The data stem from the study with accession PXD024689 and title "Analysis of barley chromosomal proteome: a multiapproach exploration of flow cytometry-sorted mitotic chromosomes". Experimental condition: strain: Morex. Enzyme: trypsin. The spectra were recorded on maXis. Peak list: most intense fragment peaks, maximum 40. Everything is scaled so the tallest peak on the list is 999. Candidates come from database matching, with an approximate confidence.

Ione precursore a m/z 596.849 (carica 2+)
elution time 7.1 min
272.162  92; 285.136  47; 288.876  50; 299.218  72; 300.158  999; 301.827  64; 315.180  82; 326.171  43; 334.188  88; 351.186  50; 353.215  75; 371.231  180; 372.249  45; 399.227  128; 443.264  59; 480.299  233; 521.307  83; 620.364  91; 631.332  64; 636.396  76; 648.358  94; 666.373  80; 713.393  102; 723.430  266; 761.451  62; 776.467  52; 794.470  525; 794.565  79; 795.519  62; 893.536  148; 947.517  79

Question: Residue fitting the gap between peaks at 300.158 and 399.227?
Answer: Gap of 99.069 observed, consistent with residue mass 99.068 for valine (V).

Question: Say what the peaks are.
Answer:
480.299: y4
636.396: y5
723.430: y6
794.470: y7
893.536: y8
300.158: b3
399.227: b4
713.393: b7
947.517: b9
353.215: y6-H2O++
776.467: y7-H2O
272.162: a3
371.231: a4
315.180: int. ASR
334.188: int. PHV

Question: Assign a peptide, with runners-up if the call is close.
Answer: ADLVASRPHVK
Assignment confidence: secure